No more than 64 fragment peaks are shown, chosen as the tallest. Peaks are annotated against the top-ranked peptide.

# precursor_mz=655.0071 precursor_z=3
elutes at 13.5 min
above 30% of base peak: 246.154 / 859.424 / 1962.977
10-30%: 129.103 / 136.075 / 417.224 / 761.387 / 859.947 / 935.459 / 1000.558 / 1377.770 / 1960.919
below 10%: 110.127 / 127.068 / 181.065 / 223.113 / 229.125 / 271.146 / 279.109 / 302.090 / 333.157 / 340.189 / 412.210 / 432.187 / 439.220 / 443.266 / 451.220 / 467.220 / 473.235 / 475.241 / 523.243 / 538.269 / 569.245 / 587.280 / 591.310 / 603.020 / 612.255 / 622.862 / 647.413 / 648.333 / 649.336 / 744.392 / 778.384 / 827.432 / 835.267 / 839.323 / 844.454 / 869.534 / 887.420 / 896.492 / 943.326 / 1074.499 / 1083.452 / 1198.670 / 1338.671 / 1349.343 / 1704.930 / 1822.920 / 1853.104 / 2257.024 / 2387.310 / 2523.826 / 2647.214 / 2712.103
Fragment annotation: 246.154 y2 +AR; 761.387 y6; 935.459 y8 +SS; 778.384 b6; 859.424 b14^2; 229.125 y2-NH3; 649.336 p-NH3^3; 1962.977 p; 136.075 immonium Y
Top candidate: RRSTYNHLSSWLTDAR (90%)
Chemical formula: C84H131N29O26
Precursor error: +8.9 ppm
Explained intensity: 37%
Backbone bonds with an ion: 4 of 15
Protein match: Ras-related protein Rab-14 (RAB14, P61106)
Order not fixed by the main ion series: R1-N6, H7-L8, W11-D14, A15-R16

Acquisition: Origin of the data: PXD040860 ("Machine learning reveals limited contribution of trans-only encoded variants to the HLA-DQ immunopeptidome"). Sample origin: Homo sapiens. HLA-DQ-bound peptides were purified with an HLA-DQ-specific antibody from 16 HLA-homozygous B lymphoblastoid cell lines covering 14 frequent HLA-DQ molecules. The data were used to train and evaluate a peptide presentation predictor and to test whether trans-only HLA-DQ alpha/beta variants contribute to the HLA-DQ immunopeptidome. Each cell line's eluate was fractionated by reversed-phase HPLC, and each fraction was run separately. Sample conditions: run type: fraction series; material: HLA-homozygous B lymphoblastoid cells; medium: RPMI with 15% fetal bovine serum and sodium pyruvate; extract: HLA-DQ-bound peptides (SPVL3 antibody affinity eluate); fraction: RP-HPLC fraction 21. The spectra come from peptides that were not subjected to protease digestion. The instrument in this experiment was TripleTOF 5600.